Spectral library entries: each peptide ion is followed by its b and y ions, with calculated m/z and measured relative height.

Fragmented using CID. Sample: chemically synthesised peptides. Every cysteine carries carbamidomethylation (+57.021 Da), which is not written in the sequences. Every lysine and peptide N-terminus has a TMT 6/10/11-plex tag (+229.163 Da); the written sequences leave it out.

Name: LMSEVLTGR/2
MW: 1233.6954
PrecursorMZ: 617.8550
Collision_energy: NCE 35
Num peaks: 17
175.119 3 y1
232.140 4 y2
273.174 6 y5^2+
333.188 7 y3
343.254 43 b1
446.272 29 y4
474.295 26 b2
545.341 71 y5
561.327 14 b3
674.383 12 y6
690.369 92 b4
761.415 43 y7
789.438 100 b5
892.456 86 y8
902.522 59 b6
1003.570 17 b7
1060.591 14 b8

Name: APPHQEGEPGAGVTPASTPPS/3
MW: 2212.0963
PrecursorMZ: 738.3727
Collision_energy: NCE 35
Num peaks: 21
300.155 18 y3
301.207 2 b1
401.203 1 y4
538.272 5 b8^2+
586.799 1 b9^2+
615.309 2 b10^2+
632.372 2 b4
650.828 3 b11^2+
656.325 6 y7
679.339 1 b12^2+
728.873 10 b13^2+
757.373 7 y8
779.397 16 b14^2+
863.442 7 b16^2+
906.958 8 b17^2+
908.429 1 y19^2+
913.463 1 y10
957.481 100 b18^2+
984.500 1 y11
1006.008 1 b19^2+
1138.574 2 y13

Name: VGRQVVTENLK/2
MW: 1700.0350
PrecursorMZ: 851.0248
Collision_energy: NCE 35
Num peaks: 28
329.239 13 b1
376.276 67 y1
385.248 2 b5^2+
386.260 7 b2
434.782 1 b6^2+
485.306 2 b7^2+
489.360 33 y2
542.361 30 b3
549.827 9 b8^2+
603.403 100 y3
606.849 23 b9^2+
658.398 7 y9^2+
663.391 7 b10^2+
670.420 12 b4
686.909 12 y10^2+
732.445 27 y4
769.488 19 b5
833.493 92 y5
868.557 34 b6
932.561 36 y6
969.604 13 b7
1031.630 22 y7
1098.647 83 b8
1159.688 38 y8
1212.690 31 b9
1315.790 2 y9
1325.774 51 b10
1372.811 16 y10

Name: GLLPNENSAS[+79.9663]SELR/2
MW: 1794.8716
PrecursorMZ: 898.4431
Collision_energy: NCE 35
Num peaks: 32
287.192 13 b1
288.203 25 y2
400.276 46 b2
415.176 12 y7^2+
417.246 9 y3
472.198 22 y8^2+
504.278 33 y4
513.360 100 b3
536.719 7 y9^2+
593.740 14 y10^2+
610.413 5 b4
642.267 9 y11^2+
671.276 26 y5
698.809 20 y12^2+
724.456 19 b5
742.313 16 y6
755.351 25 y13^2+
829.345 40 y7
853.498 78 b6
943.388 12 y8
967.541 19 b7
1054.573 19 b8
1072.431 10 y9
1125.610 26 b9
1186.474 27 y10
1283.526 52 y11
1292.609 2 b10
1379.641 5 b11
1396.610 15 y12
1508.683 4 b12
1509.694 5 y13
1621.767 22 b13

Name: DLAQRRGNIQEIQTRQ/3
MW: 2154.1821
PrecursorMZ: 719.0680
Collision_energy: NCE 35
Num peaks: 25
345.197 47 b1
404.225 5 y3
458.281 11 b2
485.293 5 b6^2+
513.804 5 b7^2+
529.318 11 b3
532.284 11 y4
570.825 11 b8^2+
627.367 5 b9^2+
645.368 68 y5
657.377 16 b4
691.397 16 b10^2+
749.914 11 y12^2+
755.918 58 b11^2+
774.410 21 y6
812.460 21 b12^2+
813.478 16 b5
849.461 11 y14^2+
876.489 26 b13^2+
902.469 21 y7
906.003 100 y15^2+
927.013 32 b14^2+
969.579 5 b6
1015.553 11 y8
1186.617 21 y10

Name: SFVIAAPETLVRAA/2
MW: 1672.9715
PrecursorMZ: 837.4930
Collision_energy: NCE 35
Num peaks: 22
317.202 26 b1
416.262 4 y4
464.271 54 b2
529.346 5 y5
563.339 100 b3
630.393 44 y6
676.423 72 b4
679.396 14 y13^2+
747.460 79 b5
759.436 23 y7
792.969 6 b13^2+
818.497 87 b6
856.489 67 y8
915.550 3 b7
927.526 47 y9
998.563 67 y10
1044.593 14 b8
1111.647 51 y11
1145.640 3 b9
1210.715 15 y12
1258.724 1 b10
1357.793 8 b11

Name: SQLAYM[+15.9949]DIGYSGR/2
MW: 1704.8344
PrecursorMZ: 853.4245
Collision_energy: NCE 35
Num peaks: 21
317.202 3 b1
319.172 2 y3
445.261 10 b2
482.236 2 y4
539.257 7 y5
558.345 13 b3
629.382 16 b4
652.341 100 y6
767.368 4 y7
792.445 10 b5
914.404 2 y8
939.481 2 b6
1054.508 41 b7
1077.467 6 y9
1148.504 8 y10
1167.592 5 b8
1224.613 2 b9
1261.588 4 y11
1387.677 2 b10
1389.647 3 y12
1531.730 1 b12

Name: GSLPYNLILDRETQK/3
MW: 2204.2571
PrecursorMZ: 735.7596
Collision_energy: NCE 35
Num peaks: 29
287.192 3 b1
374.224 11 b2
376.276 16 y1
445.766 100 y5^2+
487.308 38 b3
503.280 2 y6^2+
504.334 7 y2
559.822 2 y7^2+
584.361 1 b4
605.382 20 y3
616.364 4 y8^2+
672.906 7 y9^2+
747.424 4 b5
800.948 11 b12^2+
811.459 3 y11^2+
851.472 6 b13^2+
859.986 59 y12^2+
861.467 22 b6
890.526 6 y5
915.502 14 b14^2+
916.528 14 y13^2+
960.044 8 y14^2+
974.551 13 b7
1005.553 2 y6
1087.635 9 b8
1118.637 4 y7
1200.719 4 b9
1231.721 1 y8
1315.746 33 b10

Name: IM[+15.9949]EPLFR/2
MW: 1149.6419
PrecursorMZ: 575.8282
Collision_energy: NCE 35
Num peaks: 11
175.119 9 y1
322.187 2 y2
343.254 15 b1
490.290 5 b2
532.324 100 y4
619.332 63 b3
661.367 4 y5
716.385 2 b4
808.402 13 y6
829.469 24 b5
976.538 20 b6

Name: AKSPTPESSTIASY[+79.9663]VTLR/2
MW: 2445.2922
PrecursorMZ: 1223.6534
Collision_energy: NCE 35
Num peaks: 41
389.251 3 y3
488.319 4 y4
595.794 1 y10^2+
658.465 24 b2
672.382 3 b9^2+
703.832 3 y12^2+
731.349 5 y5
745.497 20 b3
752.358 2 y13^2+
779.448 4 b11^2+
802.882 3 y14^2+
814.967 7 b12^2+
818.381 8 y6
842.550 8 b4
851.408 5 y15^2+
858.483 5 b13^2+
889.418 23 y7
894.924 9 y16^2+
943.598 34 b5
979.997 6 b14^2+
1002.502 10 y8
1029.532 6 b15^2+
1040.651 6 b6
1073.553 11 y17^2+
1080.056 6 b16^2+
1103.550 11 y9
1136.598 20 b17^2+
1169.693 100 b7
1190.582 28 y10
1256.725 5 b8
1277.614 22 y11
1343.757 6 b9
1406.656 5 y12
1444.805 4 b10
1503.709 26 y13
1557.889 12 b11
1604.757 10 y14
1628.926 9 b12
1701.809 13 y15
1715.958 3 b13
1788.842 8 y16